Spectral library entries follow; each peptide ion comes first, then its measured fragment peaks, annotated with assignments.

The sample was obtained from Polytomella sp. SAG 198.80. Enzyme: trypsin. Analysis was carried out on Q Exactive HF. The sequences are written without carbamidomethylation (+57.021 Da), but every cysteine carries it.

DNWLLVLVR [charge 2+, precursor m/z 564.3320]
Peak: 109.612, Intensity: 1
Peak: 110.072, Intensity: 3
Peak: 120.081, Intensity: 6
Peak: 129.102, Intensity: 3
Peak: 130.086, Intensity: 2
Peak: 136.076, Intensity: 2
Peak: 144.028, Intensity: 2
Peak: 152.488, Intensity: 2
Peak: 153.444, Intensity: 2
Peak: 159.091, Intensity: 9 Imm-W
Peak: 169.909, Intensity: 2
Peak: 175.118, Intensity: 5 y1
Peak: 185.166, Intensity: 3
Peak: 201.123, Intensity: 3
Peak: 228.133, Intensity: 5
Peak: 230.077, Intensity: 6 b2
Peak: 239.135, Intensity: 4
Peak: 246.154, Intensity: 5
Peak: 294.180, Intensity: 7
Peak: 343.160, Intensity: 8
Peak: 437.549, Intensity: 10
Peak: 486.334, Intensity: 21 y4
Peak: 599.425, Intensity: 100 y5
Peak: 712.503, Intensity: 86 y6
Peak: 741.828, Intensity: 24
Peak: 876.576, Intensity: 31
Peak: 951.360, Intensity: 37
Peak: 1002.787, Intensity: 35
Confidence in the match: 0.99

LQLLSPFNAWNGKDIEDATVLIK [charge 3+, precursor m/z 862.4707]
Peak: 110.072, Intensity: 1
Peak: 120.081, Intensity: 4 Imm-F
Peak: 129.102, Intensity: 2 y1-H2O
Peak: 130.087, Intensity: 1 y1-NH3
Peak: 131.118, Intensity: 8
Peak: 136.075, Intensity: 3
Peak: 147.113, Intensity: 4 y1
Peak: 159.092, Intensity: 2 Imm-W
Peak: 171.113, Intensity: 2
Peak: 173.128, Intensity: 1 internal LS-CO
Peak: 175.119, Intensity: 2
Peak: 187.143, Intensity: 1 y3(2+)
Peak: 189.088, Intensity: 1
Peak: 197.128, Intensity: 2
Peak: 199.180, Intensity: 3
Peak: 201.123, Intensity: 6 internal LS
Peak: 208.096, Intensity: 3
Peak: 211.144, Intensity: 3
Peak: 214.155, Intensity: 5 a2
Peak: 225.122, Intensity: 7 b2-NH3
Peak: 229.119, Intensity: 4 internal DI
Peak: 242.150, Intensity: 58 b2
Peak: 243.108, Intensity: 2
Peak: 245.129, Intensity: 3 internal PF
Peak: 260.197, Intensity: 7 y2
Peak: 261.984, Intensity: 2
Peak: 284.195, Intensity: 2
Peak: 296.198, Intensity: 2
Peak: 311.168, Intensity: 4
Peak: 314.148, Intensity: 2
Peak: 314.207, Intensity: 5 y6-NH3(2+)
Peak: 329.180, Intensity: 3
Peak: 339.205, Intensity: 4
Peak: 341.218, Intensity: 4
Peak: 355.233, Intensity: 29 b3
Peak: 359.171, Intensity: 9 internal PFN
Peak: 373.282, Intensity: 12 y3
Peak: 395.589, Intensity: 3
Peak: 409.282, Intensity: 3
Peak: 430.209, Intensity: 11 internal PFNA
Peak: 446.204, Intensity: 5 internal SPFN
Peak: 454.234, Intensity: 5
Peak: 468.320, Intensity: 4 b4
Peak: 517.237, Intensity: 9
Peak: 588.306, Intensity: 8
Peak: 644.430, Intensity: 10 y6
Peak: 727.837, Intensity: 9
Peak: 730.329, Intensity: 12 internal PFNAWN
Peak: 759.467, Intensity: 13 y7
Peak: 771.355, Intensity: 33
Peak: 780.857, Intensity: 12
Peak: 814.866, Intensity: 15
Peak: 839.446, Intensity: 28
Peak: 929.441, Intensity: 26
Peak: 1001.601, Intensity: 16 y9
Peak: 1016.021, Intensity: 100 y18(2+)
Peak: 1060.038, Intensity: 54
Peak: 1116.591, Intensity: 62
Peak: 1301.721, Intensity: 71 y12
Peak: 1415.758, Intensity: 88 y13
Peak: 1601.854, Intensity: 73 y14
Confidence in the match: 0.99

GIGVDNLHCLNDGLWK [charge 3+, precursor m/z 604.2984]
Peak: 120.081, Intensity: 24
Peak: 129.102, Intensity: 18 y1-H2O
Peak: 136.075, Intensity: 18
Peak: 143.117, Intensity: 33 a2
Peak: 147.112, Intensity: 13 y1
Peak: 159.091, Intensity: 13 Imm-W
Peak: 169.133, Intensity: 10
Peak: 171.112, Intensity: 8 b2
Peak: 175.118, Intensity: 11
Peak: 200.139, Intensity: 17 a3
Peak: 228.134, Intensity: 9 b3
Peak: 231.113, Intensity: 8
Peak: 233.131, Intensity: 19
Peak: 235.145, Intensity: 12
Peak: 245.127, Intensity: 8
Peak: 265.121, Intensity: 12
Peak: 269.123, Intensity: 8
Peak: 285.154, Intensity: 8
Peak: 294.181, Intensity: 10
Peak: 312.165, Intensity: 14
Peak: 328.160, Intensity: 11
Peak: 333.191, Intensity: 13 y2
Peak: 340.160, Intensity: 88
Peak: 357.249, Intensity: 48
Peak: 409.210, Intensity: 10
Peak: 411.233, Intensity: 42
Peak: 439.229, Intensity: 100
Peak: 447.697, Intensity: 12
Peak: 457.206, Intensity: 24
Peak: 459.264, Intensity: 8
Peak: 475.217, Intensity: 50 b9-NH3(2+)
Peak: 490.228, Intensity: 11
Peak: 504.315, Intensity: 48
Peak: 506.257, Intensity: 47
Peak: 537.284, Intensity: 20
Peak: 540.276, Intensity: 100 b10(2+)
Peak: 554.243, Intensity: 10
Peak: 565.305, Intensity: 10
Peak: 571.770, Intensity: 27 y9(2+)
Peak: 573.305, Intensity: 28
Peak: 575.326, Intensity: 8
Peak: 585.298, Intensity: 28
Peak: 588.285, Intensity: 12 b11-H2O(2+)
Peak: 617.401, Intensity: 19
Peak: 636.306, Intensity: 22
Peak: 640.255, Intensity: 14
Peak: 652.316, Intensity: 11
Peak: 681.353, Intensity: 35
Peak: 686.387, Intensity: 26
Peak: 706.339, Intensity: 63
Peak: 732.369, Intensity: 15 y6
Peak: 761.405, Intensity: 13
Peak: 795.447, Intensity: 13
Peak: 819.410, Intensity: 22
Peak: 830.508, Intensity: 14
Peak: 845.448, Intensity: 29 y7
Peak: 854.440, Intensity: 20
Peak: 880.403, Intensity: 14
Peak: 942.506, Intensity: 39
Peak: 944.549, Intensity: 63
Peak: 979.457, Intensity: 36
Peak: 1005.474, Intensity: 60 y8
Peak: 1068.613, Intensity: 35
Peak: 1142.541, Intensity: 38 y9
Confidence in the match: 0.99

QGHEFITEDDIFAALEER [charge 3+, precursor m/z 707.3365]
Peak: 120.081, Intensity: 5 Imm-F
Peak: 129.102, Intensity: 2
Peak: 136.075, Intensity: 2
Peak: 175.119, Intensity: 4 y1
Peak: 195.088, Intensity: 2 internal GH
Peak: 201.122, Intensity: 2 internal DI-CO
Peak: 219.112, Intensity: 2 internal FA
Peak: 229.118, Intensity: 1 internal DI
Peak: 231.097, Intensity: 1 internal TE
Peak: 287.135, Intensity: 1 y2-NH3
Peak: 301.187, Intensity: 1
Peak: 304.161, Intensity: 5 y2
Peak: 325.188, Intensity: 1
Peak: 346.123, Intensity: 2 internal TED
Peak: 358.154, Intensity: 2
Peak: 368.160, Intensity: 2
Peak: 414.173, Intensity: 1 internal HEF
Peak: 433.202, Intensity: 6 y3
Peak: 435.159, Intensity: 4 b4-NH3
Peak: 452.187, Intensity: 3 b4
Peak: 461.152, Intensity: 3 internal TEDD
Peak: 473.282, Intensity: 3
Peak: 501.348, Intensity: 3
Peak: 544.319, Intensity: 3
Peak: 546.286, Intensity: 16 y4
Peak: 554.234, Intensity: 2
Peak: 577.741, Intensity: 3 b10-H2O(2+)
Peak: 582.227, Intensity: 9 b5-NH3
Peak: 586.743, Intensity: 6 b10(2+)
Peak: 599.256, Intensity: 11 b5
Peak: 601.340, Intensity: 29
Peak: 617.324, Intensity: 44 y5
Peak: 660.369, Intensity: 2
Peak: 667.312, Intensity: 5
Peak: 672.330, Intensity: 3
Peak: 684.344, Intensity: 3 a6
Peak: 688.360, Intensity: 62 y6
Peak: 694.317, Intensity: 13
Peak: 712.339, Intensity: 22 b6
Peak: 714.427, Intensity: 9
Peak: 729.454, Intensity: 6
Peak: 750.355, Intensity: 4
Peak: 768.408, Intensity: 7
Peak: 777.358, Intensity: 7
Peak: 785.460, Intensity: 5
Peak: 795.384, Intensity: 4 b7-H2O
Peak: 813.382, Intensity: 9 b7
Peak: 819.414, Intensity: 5
Peak: 835.430, Intensity: 100 y7
Peak: 859.441, Intensity: 12
Peak: 883.481, Intensity: 6
Peak: 900.957, Intensity: 4
Peak: 942.421, Intensity: 5 b8
Peak: 950.510, Intensity: 5
Peak: 965.001, Intensity: 16
Peak: 973.541, Intensity: 5
Peak: 987.414, Intensity: 16
Peak: 1025.446, Intensity: 10
Peak: 1030.583, Intensity: 7
Peak: 1063.510, Intensity: 7
Peak: 1112.572, Intensity: 6
Peak: 1155.462, Intensity: 36 b10-NH3
Peak: 1172.487, Intensity: 44 b10
Peak: 1178.551, Intensity: 8
Confidence in the match: 0.99